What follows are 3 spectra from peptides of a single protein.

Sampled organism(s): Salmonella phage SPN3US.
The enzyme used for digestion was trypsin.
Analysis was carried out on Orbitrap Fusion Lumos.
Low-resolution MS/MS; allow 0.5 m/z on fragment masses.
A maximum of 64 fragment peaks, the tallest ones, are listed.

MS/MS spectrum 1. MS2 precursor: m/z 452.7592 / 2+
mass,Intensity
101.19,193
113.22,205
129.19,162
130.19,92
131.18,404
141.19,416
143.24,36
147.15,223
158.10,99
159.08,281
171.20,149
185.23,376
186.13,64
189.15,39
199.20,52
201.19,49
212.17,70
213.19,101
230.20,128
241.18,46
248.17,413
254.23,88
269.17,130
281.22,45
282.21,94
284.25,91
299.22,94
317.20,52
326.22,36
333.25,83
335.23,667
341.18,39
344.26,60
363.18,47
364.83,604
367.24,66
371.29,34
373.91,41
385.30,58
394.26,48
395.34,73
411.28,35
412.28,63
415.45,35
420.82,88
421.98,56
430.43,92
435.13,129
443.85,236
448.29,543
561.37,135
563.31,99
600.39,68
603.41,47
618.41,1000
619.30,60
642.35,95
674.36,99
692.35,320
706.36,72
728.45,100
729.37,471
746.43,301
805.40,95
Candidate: GTQGILSTK
How sure: 99%
Matched peaks:
129.19: y(1)-H2O
131.18: a(2)
147.15: y(1)
159.08: b(2)
230.20: y(2)-H2O
248.17: y(2)
269.17: b(3)-H2O
281.22: y(5)++
317.20: y(3)-H2O
326.22: b(4)-H2O
335.23: y(3)
344.26: b(4)
373.91: y(7)++
443.85: precursor-H2O++
448.29: y(4)
561.37: y(5)
600.39: y(6)-H2O
618.41: y(6)
619.30: y(6) isotope
728.45: y(7)-H2O
746.43: y(7)

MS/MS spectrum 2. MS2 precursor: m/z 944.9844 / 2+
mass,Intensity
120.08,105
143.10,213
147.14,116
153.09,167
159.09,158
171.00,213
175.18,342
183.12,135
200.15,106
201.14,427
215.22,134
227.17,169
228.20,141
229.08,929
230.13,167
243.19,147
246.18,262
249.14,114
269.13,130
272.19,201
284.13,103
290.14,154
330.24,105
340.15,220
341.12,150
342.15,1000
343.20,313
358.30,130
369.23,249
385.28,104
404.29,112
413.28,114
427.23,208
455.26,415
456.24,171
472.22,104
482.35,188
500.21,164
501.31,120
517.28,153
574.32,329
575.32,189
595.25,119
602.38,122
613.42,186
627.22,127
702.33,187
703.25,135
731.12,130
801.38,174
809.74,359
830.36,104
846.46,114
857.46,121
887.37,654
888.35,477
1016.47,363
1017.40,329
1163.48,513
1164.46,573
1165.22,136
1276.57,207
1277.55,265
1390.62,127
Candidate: SAIPMLLFEGQQGNIDR
How sure: 99%
Matched peaks:
120.08: imm F
159.09: b(2)
175.18: y(1)
272.19: b(3)
290.14: y(2)
369.23: b(4)
385.28: y(3)-H2O
472.22: a(5)
482.35: b(5)-H2O
500.21: b(5)
517.28: y(4)
574.32: y(5)
595.25: b(6)-H2O
613.42: b(6)
702.33: y(6)
809.74: y(14)++
830.36: y(7)
887.37: y(8)
888.35: y(8) isotope
1016.47: y(9)
1163.48: y(10)
1276.57: y(11)

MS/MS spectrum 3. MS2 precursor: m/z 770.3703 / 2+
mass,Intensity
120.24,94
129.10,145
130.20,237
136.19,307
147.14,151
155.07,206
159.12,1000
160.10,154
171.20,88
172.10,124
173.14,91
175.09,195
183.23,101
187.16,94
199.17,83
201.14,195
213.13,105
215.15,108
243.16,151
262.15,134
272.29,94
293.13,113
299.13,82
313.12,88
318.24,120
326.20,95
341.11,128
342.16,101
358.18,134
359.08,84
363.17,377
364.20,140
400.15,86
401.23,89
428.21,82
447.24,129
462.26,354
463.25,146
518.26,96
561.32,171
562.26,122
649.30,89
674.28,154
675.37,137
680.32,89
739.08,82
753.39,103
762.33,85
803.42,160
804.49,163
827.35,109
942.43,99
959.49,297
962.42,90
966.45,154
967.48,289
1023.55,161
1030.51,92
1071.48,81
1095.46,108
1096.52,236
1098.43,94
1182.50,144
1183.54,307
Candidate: GNWSEYELVVTDK
How sure: 99%
Matched peaks:
129.10: y(1)-H2O
136.19: imm Y
147.14: y(1)
155.07: b(2)-NH3
159.12: imm W
172.10: b(2)
262.15: y(2)
341.11: b(3)-NH3
358.18: b(3)
363.17: y(3)
428.21: b(4)-NH3
462.26: y(4)
463.25: y(4) isotope
561.32: y(5)
674.28: y(6)
803.42: y(7)
962.42: b(8)-NH3
966.45: y(8)
1095.46: y(9)
1182.50: y(10)

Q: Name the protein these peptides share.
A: Putative DNA-directed RNA polymerase beta' subunit (SPN3US_0035, G5DEC8).

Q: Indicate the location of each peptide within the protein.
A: GTQGILSTK (374-382), GNWSEYELVVTDK (423-435), SAIPMLLFEGQQGNIDR (660-676).

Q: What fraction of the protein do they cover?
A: Coverage = 39/701 residues = 6%.